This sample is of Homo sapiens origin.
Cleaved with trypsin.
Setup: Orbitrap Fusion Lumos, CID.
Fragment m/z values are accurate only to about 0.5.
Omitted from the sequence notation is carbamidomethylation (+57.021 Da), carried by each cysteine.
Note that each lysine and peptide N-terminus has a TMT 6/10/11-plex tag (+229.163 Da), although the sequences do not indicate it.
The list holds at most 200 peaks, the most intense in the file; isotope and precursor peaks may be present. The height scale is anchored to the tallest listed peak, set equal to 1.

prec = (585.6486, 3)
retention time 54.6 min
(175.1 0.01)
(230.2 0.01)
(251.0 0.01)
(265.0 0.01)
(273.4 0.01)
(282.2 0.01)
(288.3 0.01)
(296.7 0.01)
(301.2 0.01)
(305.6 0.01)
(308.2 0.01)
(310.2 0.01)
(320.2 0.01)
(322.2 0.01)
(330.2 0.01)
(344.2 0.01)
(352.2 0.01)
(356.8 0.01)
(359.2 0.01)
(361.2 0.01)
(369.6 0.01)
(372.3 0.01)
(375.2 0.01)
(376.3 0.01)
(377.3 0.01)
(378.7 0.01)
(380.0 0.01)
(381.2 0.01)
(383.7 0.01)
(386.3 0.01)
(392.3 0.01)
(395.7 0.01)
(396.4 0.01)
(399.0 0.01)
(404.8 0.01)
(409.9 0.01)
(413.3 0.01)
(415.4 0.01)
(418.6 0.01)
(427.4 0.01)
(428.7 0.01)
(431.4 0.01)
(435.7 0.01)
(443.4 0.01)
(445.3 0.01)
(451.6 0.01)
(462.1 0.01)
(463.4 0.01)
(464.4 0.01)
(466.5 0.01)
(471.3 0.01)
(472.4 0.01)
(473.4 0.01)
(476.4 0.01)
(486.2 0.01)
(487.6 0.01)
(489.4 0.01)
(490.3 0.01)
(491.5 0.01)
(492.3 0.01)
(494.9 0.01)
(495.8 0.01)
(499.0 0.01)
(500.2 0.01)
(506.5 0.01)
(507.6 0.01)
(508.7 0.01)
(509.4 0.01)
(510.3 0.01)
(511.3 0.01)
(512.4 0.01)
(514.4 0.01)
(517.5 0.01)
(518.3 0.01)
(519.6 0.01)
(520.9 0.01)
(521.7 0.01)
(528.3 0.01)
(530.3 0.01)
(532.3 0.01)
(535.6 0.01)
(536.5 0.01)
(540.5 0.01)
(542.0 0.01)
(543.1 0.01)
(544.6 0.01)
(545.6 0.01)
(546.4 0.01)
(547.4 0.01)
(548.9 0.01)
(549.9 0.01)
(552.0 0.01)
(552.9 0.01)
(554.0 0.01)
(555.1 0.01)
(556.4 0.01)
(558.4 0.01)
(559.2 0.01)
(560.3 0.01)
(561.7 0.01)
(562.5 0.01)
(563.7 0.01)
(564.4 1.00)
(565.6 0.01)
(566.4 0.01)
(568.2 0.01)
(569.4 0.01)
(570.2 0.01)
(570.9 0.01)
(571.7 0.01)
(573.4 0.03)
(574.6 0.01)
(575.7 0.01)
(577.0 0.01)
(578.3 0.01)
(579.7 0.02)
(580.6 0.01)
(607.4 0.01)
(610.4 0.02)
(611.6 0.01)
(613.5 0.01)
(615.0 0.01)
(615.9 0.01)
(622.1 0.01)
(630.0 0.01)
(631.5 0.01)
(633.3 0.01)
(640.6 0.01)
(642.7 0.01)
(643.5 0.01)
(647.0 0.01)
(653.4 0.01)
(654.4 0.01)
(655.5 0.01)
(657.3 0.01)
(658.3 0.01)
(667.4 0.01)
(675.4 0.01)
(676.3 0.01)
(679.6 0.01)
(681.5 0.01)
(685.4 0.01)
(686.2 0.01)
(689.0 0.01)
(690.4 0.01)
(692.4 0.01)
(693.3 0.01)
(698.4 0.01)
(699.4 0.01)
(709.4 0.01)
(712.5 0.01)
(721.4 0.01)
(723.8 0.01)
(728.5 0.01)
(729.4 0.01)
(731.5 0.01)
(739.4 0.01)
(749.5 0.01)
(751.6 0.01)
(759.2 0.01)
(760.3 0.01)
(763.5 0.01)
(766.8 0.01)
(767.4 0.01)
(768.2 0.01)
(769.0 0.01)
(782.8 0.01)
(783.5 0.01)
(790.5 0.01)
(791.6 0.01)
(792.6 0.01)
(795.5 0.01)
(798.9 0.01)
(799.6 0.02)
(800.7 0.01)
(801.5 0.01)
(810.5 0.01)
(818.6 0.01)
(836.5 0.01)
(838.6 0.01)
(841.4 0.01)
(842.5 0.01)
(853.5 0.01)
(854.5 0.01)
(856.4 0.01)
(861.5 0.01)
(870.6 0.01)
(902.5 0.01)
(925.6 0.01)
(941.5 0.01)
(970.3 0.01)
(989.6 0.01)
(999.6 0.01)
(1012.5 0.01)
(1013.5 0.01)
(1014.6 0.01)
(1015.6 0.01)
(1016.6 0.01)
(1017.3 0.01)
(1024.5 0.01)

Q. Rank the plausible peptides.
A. RPPWSYEM[Oxidation]SK [0.99]

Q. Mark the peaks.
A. 564.4 b7-H2O^2+, 573.4 b7^2+

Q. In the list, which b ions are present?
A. b7.

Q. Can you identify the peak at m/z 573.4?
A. At m/z 573.4 the ion is b7^2+, which denotes the first 7 residues (RPPWSYE), charge 2+.